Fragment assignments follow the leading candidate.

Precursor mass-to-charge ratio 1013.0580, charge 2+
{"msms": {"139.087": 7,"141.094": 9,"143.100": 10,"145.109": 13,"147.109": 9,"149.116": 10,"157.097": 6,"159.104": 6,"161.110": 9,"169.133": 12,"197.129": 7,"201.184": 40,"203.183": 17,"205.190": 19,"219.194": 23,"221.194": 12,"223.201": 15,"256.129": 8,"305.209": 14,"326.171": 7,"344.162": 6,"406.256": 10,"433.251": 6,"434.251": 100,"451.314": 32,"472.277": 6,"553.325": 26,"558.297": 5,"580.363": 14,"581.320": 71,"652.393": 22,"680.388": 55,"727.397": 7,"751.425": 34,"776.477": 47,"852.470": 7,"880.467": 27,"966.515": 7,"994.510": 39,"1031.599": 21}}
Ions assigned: 434.25 [b1], 581.32 [b2], 680.39 [b3], 776.48 [y4], 994.51 [b6], 751.43 [b4], 451.31 [y1], 880.47 [b5], 553.33 [a2], 652.39 [a3], 1031.60 [y7], 305.21 [whole tag], 580.36 [y2], 169.13 [internal PV-CO], 406.26 [a1], 256.13 [internal PGT], 326.17 [internal PVE], 197.13 [internal PV], 966.52 [a6], 852.47 [a5]
Possible peptides:
#1 [+304.2054]-EFVAENPGTPVEK[+304.2054] | 99%
Calculated mass: 2024.1040 Da
Explained intensity: 71%
Bonds covered: 9 of 12
From protein: Large ribosomal subunit protein uL10-like insertion domain-containing protein (PHATRDRAFT_30660, B7GBL1)
Residues: 65-77
Protein's organism: Phaeodactylum tricornutum
Stretches of unproven order: P7-T9, P10-V11

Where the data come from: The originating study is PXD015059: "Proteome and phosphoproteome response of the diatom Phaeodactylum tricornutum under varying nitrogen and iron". Sample from Phaeodactylum tricornutum. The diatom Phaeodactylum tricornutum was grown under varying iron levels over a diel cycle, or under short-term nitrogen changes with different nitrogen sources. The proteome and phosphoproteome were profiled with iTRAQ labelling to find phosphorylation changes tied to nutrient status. Sample details: material: cells. The sample was digested using trypsin. For these measurements the instrument was LTQ Orbitrap Velos.